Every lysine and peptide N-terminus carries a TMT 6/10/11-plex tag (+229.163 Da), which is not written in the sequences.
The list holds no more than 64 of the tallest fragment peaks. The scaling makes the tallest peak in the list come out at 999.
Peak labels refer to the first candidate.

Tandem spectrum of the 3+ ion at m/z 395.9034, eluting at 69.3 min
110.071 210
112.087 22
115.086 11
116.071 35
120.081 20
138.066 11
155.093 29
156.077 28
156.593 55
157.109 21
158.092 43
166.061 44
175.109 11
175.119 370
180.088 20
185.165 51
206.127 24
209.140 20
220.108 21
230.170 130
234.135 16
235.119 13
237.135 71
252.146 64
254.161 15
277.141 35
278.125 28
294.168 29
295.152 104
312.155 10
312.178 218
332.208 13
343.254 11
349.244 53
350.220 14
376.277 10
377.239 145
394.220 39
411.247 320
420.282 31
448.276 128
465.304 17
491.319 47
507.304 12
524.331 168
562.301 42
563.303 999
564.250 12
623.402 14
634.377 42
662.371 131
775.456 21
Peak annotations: 110.071: immonium H | 112.087: immonium R-NH3 | 120.081: immonium F | 156.593: y2 2+ | 157.109: y1-H2O | 158.092: y1-NH3 | 175.119: y1 | 206.127: y3 2+ | 209.140: VH-CO internal | 230.170: whole tag | 237.135: VH internal | 294.168: y2-H2O | 295.152: y2-NH3 | 312.178: y2 | 349.244: a1 | 350.220: LVH internal | 377.239: b1 | 394.220: y3-NH3 | 411.247: y3 | 420.282: a2 | 448.276: b2 | 507.304: y4-NH3 | 524.331: y4 | 563.303: b3 | 623.402: y5 | 634.377: a4 | 662.371: b4 | 775.456: b5
Candidate: FADVLVHR - very high
PTMs: only the fixed ones
Elemental formula: C52[13C]4H89N14[15N]O13
Monoisotopic mass: 1184.6869 Da
Species: Homo sapiens
Observed mass: 1184.688 Da

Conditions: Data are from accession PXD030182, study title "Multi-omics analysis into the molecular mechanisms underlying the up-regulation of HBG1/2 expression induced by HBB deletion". organism=Homo sapiens. The study asks how homozygous knockout of HBB in the human erythroid progenitor cell line HUDEP2 leads to up-regulation of HBG1/2 (fetal globin). Wild-type and HBB-knockout cells (three biological replicates each) were compared by ATAC-seq, RNA-seq, TMT-labelled proteomics and TiO2-enriched phosphoproteomics. Sample details: strain: HUDEP2; material: cells; mixed conditions: wild type and HBB knockout. The enzyme used for digestion was trypsin. Note that the data were acquired on LTQ Orbitrap with HCD fragmentation.